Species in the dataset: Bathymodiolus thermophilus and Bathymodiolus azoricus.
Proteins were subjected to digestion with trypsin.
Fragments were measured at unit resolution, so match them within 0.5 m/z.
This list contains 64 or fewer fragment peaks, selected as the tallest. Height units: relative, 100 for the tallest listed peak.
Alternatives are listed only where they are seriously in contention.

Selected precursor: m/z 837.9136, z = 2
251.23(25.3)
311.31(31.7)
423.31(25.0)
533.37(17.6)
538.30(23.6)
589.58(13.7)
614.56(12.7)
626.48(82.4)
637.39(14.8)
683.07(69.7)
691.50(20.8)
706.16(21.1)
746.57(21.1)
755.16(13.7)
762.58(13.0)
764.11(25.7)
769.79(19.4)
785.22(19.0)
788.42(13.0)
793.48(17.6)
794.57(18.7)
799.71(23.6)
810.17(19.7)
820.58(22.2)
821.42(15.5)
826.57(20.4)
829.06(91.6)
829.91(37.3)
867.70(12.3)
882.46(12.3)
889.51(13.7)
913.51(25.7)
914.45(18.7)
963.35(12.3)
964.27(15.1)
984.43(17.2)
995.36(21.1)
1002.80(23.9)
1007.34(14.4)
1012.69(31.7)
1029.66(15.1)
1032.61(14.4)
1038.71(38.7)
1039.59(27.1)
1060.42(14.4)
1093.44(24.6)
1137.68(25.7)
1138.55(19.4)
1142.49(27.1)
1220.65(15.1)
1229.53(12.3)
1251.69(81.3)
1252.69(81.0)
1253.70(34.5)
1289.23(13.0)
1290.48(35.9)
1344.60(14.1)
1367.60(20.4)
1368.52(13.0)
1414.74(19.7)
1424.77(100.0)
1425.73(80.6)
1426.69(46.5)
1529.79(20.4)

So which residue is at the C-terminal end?
Lysine, K.

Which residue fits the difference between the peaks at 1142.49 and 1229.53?
Gap 87.04: serine (S), residue mass 87.03.

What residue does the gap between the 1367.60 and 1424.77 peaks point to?
Between the peaks lies a gap of 57.17, matching glycine (G), for which the residue mass is 57.02.

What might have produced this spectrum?
HLGDDVNMLFSLADK - 0.99

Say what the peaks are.
533.37 is y5; 793.48 is y7; 1038.71 is y9; 1137.68 is y10; 1252.69 is y11; 1367.60 is y12; 1424.77 is y13; 251.23 is b2; 423.31 is b4; 538.30 is b5; 637.39 is b6; 882.46 is b8; 1142.49 is b10; 1229.53 is b11; 829.06 is precursor-18^2; 1039.59 is y9 13C; 1138.55 is y10 13C; 1253.70 is y11 13C; 1368.52 is y12 13C; 1425.73 is y13 13C

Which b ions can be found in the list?
b2, b4, b5, b6, b8, b10 and b11.

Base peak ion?
Assignment for m/z 1424.77: y13, i.e. the last 13 residues (GDDVNMLFSLADK), charge 1+.